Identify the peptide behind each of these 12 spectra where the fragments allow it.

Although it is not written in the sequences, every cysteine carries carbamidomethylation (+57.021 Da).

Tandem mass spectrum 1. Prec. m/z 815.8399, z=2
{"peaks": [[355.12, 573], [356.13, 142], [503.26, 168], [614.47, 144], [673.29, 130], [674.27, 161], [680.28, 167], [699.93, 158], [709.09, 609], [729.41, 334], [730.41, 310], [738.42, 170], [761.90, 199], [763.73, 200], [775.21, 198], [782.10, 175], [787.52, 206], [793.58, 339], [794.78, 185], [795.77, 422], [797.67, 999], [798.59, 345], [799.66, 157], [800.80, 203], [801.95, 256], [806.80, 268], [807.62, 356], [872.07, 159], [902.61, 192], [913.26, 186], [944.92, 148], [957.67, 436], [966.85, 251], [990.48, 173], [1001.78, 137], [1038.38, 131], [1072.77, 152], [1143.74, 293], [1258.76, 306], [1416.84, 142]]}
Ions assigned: y4 = 614.47; y5 +D = 729.41; y7 +DL = 957.67; y8 +W = 1143.74; y9 +D = 1258.76; y11 +GT = 1416.84; y11²⁺ = 709.09; b6 = 674.27; b8 +DL = 902.61; prec-H2O²⁺ = 806.80
Putative peptide: DVGTDWDLDYEM[+15.9949]R - 99%
Modified residues: oxidation on M12
Measured neutral mass: 1629.665 Da
Residues the ladder does not order: D1-V2, G3-T4, D7-L8, Y10-R13

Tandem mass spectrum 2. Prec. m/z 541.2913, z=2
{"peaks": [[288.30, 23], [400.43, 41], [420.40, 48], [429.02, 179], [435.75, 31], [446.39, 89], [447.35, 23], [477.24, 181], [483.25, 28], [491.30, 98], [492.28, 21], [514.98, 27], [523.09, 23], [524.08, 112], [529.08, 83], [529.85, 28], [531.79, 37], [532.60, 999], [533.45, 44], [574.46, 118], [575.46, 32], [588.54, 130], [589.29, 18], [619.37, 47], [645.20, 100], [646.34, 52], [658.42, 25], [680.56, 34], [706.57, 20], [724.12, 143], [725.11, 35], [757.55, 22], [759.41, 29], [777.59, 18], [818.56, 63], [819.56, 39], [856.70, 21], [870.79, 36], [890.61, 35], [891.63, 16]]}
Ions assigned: y2 +LR = 288.30; y4 +SA = 446.39; y5 +Q = 574.46; y6 +A = 645.20; y8²⁺ +PG = 400.43; y9 +G = 856.70; y9²⁺ = 429.02; y10²⁺ +P = 477.24; b6-NH3 = 491.30; b7-NH3 = 619.37; b10-NH3 = 890.61; prec-H2O²⁺ = 532.60; y4+i = 447.35; b6-NH3+i = 492.28; y5+i = 575.46; y6+i = 646.34; b10-NH3+i = 891.63
Putative peptide: QPGPGAQSALR - 99%
Modified residues: none
Measured neutral mass: 1080.568 Da
Residues the ladder does not order: P4-G5, S8-A9, L10-R11

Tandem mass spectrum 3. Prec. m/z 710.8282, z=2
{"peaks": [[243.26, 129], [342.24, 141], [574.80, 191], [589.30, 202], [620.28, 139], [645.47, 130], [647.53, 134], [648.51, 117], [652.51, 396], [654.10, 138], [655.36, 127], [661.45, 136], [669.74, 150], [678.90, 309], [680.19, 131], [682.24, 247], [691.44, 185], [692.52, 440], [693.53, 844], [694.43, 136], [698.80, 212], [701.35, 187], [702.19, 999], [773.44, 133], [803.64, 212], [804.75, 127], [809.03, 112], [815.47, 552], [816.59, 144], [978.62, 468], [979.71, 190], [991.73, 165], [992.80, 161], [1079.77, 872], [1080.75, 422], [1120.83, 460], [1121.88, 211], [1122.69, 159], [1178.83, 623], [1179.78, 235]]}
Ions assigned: y5 = 652.51; y6 +Y = 815.47; y7 +Y = 978.62; y8 +T = 1079.77; y9 +V = 1178.83; y10²⁺ +Q = 654.10; b2 +NQ = 243.26; b3 +V = 342.24; b5-NH3 = 589.30; prec-H2O²⁺ = 702.19; y6+i = 816.59; y7+i = 979.71; y8+i = 1080.75; y9+i = 1179.78
Putative peptide: NQVTYYFQDSR - 99%
Modified residues: none
Measured neutral mass: 1419.642 Da
Residues the ladder does not order: F7-R11

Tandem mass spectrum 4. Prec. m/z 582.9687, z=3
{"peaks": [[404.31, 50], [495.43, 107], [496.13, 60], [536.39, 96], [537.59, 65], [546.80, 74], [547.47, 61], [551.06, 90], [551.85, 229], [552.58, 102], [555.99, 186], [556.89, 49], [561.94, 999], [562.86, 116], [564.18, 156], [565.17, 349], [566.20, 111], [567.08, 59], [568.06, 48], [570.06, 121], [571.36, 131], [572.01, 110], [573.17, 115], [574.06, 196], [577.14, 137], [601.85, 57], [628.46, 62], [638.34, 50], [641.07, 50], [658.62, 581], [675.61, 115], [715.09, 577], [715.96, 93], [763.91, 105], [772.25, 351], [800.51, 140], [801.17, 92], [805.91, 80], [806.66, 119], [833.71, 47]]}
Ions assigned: y4 = 573.17; y9²⁺ = 495.43; y10²⁺ +L = 551.85; y12²⁺ +NV = 658.62; y13²⁺ +I = 715.09; y14²⁺ +N = 772.25; y15²⁺ +G = 800.51; prec-H2O³⁺ = 577.14
Putative peptide: M[+15.9949]GNINVLTGSNGEIRR - 90%
Modified residues: oxidation on M1
Measured neutral mass: 1745.884 Da
Residues the ladder does not order: N5-V6, T8-G12, E13-R16

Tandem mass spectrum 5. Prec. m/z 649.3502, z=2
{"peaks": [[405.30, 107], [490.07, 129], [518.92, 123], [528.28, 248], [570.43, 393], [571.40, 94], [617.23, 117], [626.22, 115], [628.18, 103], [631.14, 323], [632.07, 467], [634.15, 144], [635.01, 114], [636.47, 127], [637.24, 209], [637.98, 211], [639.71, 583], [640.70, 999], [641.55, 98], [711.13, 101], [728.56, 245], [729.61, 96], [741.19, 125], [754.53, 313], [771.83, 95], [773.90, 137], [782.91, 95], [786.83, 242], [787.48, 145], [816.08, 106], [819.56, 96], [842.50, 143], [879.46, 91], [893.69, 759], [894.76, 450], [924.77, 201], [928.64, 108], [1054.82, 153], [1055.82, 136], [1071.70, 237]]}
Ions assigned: y5 = 570.43; y8 +PIL = 893.69; b4 = 405.30; b7 +PIL = 728.56; prec-H2O²⁺ = 640.70; y5+i = 571.40; b7+i = 729.61; y8+i = 894.76
Putative peptide: GM[+15.9949]AEPILPALNR - 60%
Measured neutral mass: 1296.686 Da

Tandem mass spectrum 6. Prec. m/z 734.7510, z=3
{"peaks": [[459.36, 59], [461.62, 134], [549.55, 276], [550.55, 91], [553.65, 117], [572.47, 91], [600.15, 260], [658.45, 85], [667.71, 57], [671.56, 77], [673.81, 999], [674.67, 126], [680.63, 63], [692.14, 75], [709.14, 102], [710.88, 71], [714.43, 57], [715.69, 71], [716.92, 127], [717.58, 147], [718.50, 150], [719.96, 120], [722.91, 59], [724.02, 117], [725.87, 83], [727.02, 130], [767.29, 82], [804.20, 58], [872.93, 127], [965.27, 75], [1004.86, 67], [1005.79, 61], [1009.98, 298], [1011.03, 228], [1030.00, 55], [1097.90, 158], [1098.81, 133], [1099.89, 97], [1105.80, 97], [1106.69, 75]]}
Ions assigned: y4 = 459.36; y5 +L = 572.47; y6 +V = 671.56; y10 = 1097.90; y10²⁺ = 549.55; y11²⁺ +T = 600.15; y19²⁺ = 1009.98; y19³⁺ = 673.81; b10 = 1004.86; b11 +T = 1105.80; b11²⁺ = 553.65; b14²⁺ +PDD = 716.92; b17²⁺ +VVL = 872.93; y10+i = 1098.81; b11+i = 1106.69
Putative peptide: ALPVKPDPSVTPDDVVLAQLK - 90%
Modified residues: none
Measured neutral mass: 2201.231 Da
Residues the ladder does not order: A1-L2, P3-V10, P12-D14, A18-K21

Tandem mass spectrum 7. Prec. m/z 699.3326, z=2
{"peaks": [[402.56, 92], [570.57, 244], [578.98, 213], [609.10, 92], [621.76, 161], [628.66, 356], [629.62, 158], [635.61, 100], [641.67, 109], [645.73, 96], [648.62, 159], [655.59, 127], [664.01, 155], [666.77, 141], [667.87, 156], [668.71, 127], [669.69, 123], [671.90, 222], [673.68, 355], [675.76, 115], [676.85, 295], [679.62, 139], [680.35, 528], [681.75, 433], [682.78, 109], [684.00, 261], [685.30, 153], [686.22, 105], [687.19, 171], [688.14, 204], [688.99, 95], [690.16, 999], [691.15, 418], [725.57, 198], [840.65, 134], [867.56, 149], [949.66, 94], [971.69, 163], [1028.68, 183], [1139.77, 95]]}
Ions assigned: y4 = 402.56; y7 +GHE = 725.57; y8 +D = 840.65; y9 +M = 971.69; y10 +G = 1028.68; y11²⁺ +Q = 578.98; y12²⁺ +V = 628.66; y13²⁺ +A = 664.01; b7 = 673.68; b9 +GH = 867.56; y11-NH3 = 1139.77; prec-H2O²⁺ = 690.16
Putative peptide: AAVQGMDGHELGGR - 99%
Modified residues: none
Measured neutral mass: 1396.651 Da
Residues the ladder does not order: G8-H9, L11-R14

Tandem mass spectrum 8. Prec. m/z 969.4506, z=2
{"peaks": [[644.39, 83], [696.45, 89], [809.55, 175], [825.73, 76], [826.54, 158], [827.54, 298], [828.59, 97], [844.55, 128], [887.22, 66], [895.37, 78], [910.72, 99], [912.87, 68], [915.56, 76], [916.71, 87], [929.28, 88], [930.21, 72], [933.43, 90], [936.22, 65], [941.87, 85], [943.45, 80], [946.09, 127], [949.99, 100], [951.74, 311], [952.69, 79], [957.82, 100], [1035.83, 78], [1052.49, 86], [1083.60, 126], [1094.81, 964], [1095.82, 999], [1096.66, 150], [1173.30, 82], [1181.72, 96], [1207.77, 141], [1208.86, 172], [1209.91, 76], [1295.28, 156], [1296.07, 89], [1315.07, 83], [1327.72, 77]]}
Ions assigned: y7 = 825.73; y10 +PGD = 1094.81; y11 +L = 1207.77; b6 = 644.39; b8 +SL = 844.55; b8-H2O = 826.54; b8-NH3 = 827.54; b11-H2O = 1095.82; b8-NH3+i = 828.59
Putative peptide: DADDNLSLPGDAFDAVFR - 90%
Modified residues: none
Measured neutral mass: 1936.887 Da
Residues the ladder does not order: D1-L6, P9-D11, A12-R18

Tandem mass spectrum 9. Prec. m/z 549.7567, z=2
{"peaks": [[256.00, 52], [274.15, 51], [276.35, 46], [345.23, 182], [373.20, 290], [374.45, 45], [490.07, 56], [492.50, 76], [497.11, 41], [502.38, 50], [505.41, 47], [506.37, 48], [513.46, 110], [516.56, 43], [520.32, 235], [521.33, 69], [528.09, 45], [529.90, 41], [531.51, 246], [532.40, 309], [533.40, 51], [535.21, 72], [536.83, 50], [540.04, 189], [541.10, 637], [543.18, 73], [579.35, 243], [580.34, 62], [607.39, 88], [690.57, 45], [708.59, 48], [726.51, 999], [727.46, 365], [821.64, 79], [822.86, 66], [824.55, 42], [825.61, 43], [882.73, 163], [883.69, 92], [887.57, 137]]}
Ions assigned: y2 +TR = 276.35; y5 +STD = 579.35; y6 +F = 726.51; y7 +V = 825.61; y8 +G = 882.73; b3 +DTG = 274.15; b4 +V = 373.20; b5 +F = 520.32; b6 +S = 607.39; b5-H2O = 502.38; a4 = 345.23; prec-H2O²⁺ = 541.10; b5+i = 521.33; y5+i = 580.34; y6+i = 727.46; y8+i = 883.69
Putative peptide: DTGVFSTDTR - 99%
Modified residues: none
Measured neutral mass: 1097.499 Da
Residues the ladder does not order: D1-T2, T7-D8, T9-R10

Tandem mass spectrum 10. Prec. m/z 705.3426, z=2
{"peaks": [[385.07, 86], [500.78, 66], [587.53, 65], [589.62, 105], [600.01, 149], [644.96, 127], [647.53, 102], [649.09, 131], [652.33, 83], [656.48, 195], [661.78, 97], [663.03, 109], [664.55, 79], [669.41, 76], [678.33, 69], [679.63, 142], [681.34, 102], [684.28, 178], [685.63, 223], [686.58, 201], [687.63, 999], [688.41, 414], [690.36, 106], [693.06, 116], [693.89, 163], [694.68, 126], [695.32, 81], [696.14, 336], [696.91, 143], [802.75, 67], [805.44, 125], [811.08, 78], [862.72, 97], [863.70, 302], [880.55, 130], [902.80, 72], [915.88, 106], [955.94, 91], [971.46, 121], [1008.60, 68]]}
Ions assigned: y9 = 880.55; b6 = 587.53; y8-H2O = 805.44; prec-H2O²⁺ = 696.14
Putative peptide: DTISLGTTSDGSQK - 90%
Modified residues: none
Measured neutral mass: 1408.671 Da
Residues the ladder does not order: D1-L5, T7-K14

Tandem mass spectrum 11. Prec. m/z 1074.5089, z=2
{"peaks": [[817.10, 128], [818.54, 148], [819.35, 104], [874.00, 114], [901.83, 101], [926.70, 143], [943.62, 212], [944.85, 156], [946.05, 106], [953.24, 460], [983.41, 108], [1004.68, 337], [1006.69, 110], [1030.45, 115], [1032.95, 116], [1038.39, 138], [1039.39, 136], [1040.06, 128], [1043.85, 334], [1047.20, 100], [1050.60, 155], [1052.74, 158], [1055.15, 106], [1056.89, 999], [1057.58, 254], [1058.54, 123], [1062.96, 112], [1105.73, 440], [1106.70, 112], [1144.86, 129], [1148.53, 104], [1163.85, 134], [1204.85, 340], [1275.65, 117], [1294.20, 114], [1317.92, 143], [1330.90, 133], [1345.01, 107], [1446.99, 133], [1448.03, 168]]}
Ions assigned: y6 = 818.54; y7 +W = 1004.68; y8 +T = 1105.73; y9 +V = 1204.85; y10 +I = 1317.92; y11 +E = 1446.99; y15²⁺ = 953.24; b9 = 1043.85; b10 +T = 1144.86; b11 +W = 1330.90; b8-H2O = 926.70; y8+i = 1106.70
Putative peptide: DQPDFVEIVTWNDWVER - 90%
Modified residues: none
Measured neutral mass: 2147.003 Da
Residues the ladder does not order: D1-Q2, P3-V6, N12-R17

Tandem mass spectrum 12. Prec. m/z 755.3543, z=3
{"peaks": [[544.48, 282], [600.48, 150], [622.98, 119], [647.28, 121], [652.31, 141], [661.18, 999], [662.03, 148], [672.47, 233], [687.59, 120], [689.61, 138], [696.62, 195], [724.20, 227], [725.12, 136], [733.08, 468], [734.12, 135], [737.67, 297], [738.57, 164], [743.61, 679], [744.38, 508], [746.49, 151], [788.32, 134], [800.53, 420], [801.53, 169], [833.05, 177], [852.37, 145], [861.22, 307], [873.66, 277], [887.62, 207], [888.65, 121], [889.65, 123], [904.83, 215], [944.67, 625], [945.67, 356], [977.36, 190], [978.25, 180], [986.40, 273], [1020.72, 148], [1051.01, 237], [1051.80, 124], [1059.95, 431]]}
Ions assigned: y4 = 544.48; y5 +Q = 672.47; y6 +A = 743.61; y7 +G = 800.53; y8 +S = 887.62; y9 +G = 944.67; y12²⁺ +GNE = 622.98; y13²⁺ +F = 696.62; y16²⁺ +SGE = 833.05; y17²⁺ +I = 889.65; b6 = 600.48; b7 +S = 687.59; b9 +GE = 873.66; b10 +F = 1020.72; b13²⁺ +GNE = 661.18; b14²⁺ +G = 689.61; b15²⁺ +S = 733.08; b18²⁺ +GAQ = 861.22; b19²⁺ +S = 904.83; b20²⁺ +Y = 986.40; b21²⁺ +F = 1059.95; b15-H2O²⁺ = 724.20; y7+i = 801.53; y8+i = 888.65; y9+i = 945.67
Putative peptide: KGSDVISGEFGNEGSGAQSYFK - 99%
Modified residues: none
Measured neutral mass: 2263.041 Da
Residues the ladder does not order: K1-V5, G8-E9, G11-E13

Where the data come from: This one is from Selaginella moellendorffii. Cleavage enzyme: trypsin. The spectra were recorded on Orbitrap Fusion Lumos. Fragments were measured at unit resolution, so match them within 0.5 m/z.